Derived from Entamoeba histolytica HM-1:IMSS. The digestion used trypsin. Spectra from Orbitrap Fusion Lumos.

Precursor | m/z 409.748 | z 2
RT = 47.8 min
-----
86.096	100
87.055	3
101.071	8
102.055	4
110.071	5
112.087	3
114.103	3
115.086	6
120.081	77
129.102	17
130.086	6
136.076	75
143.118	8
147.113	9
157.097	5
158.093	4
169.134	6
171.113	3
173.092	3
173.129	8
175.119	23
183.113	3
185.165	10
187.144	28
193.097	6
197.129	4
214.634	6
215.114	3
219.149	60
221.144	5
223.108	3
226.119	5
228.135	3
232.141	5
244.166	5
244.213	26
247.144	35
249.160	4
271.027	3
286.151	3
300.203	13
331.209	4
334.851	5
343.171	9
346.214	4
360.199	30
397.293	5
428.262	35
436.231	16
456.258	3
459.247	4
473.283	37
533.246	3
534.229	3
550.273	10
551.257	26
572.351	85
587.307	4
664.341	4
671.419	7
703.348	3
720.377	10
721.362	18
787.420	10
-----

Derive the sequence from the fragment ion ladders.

Precursor m/z 409.748 at 2+ works out to 817.481 Da neutral mass.

y series, C-terminal end first, starting from the mass of water plus a proton (19.018):
y1 175.119: +156.101 = R
y 360.199: +185.080 = maybe A + N, or G + Q; order not shown
y 473.283: +113.084 = L/I
y 572.351: +99.068 = V
y 671.419: +99.068 = V
From the last y ion to the whole peptide (MH+): 147.07 = F

b series, N-terminal end first, starting from the mass of a proton (1.007):
b2 247.144: +246.137 = maybe F + V; order not shown
b3 346.214: +99.070 = V

That gives FVVL(185.080 Da)R; these steps do not settle the rest. Read L as L or I.

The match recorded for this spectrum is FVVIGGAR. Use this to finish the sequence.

GGA accounts for the 185.080 gap (calc. 185.080).
Calculated mass 817.481 Da; observed 817.481 Da.

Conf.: 98%
Annotation:
m/z 86.096: imm L/I
m/z 112.087: imm R-NH3
m/z 120.081: imm F
m/z 143.118: internal-IG-CO
m/z 158.093: y1-NH3
m/z 171.113: internal-IG
m/z 175.119: y1
m/z 219.149: a2
m/z 228.135: internal-IGG
m/z 247.144: b2
m/z 286.151: y3-NH3
m/z 343.171: y4-NH3
m/z 346.214: b3
m/z 360.199: y4
m/z 456.258: y5-NH3
m/z 473.283: y5
m/z 572.351: y6
m/z 671.419: y7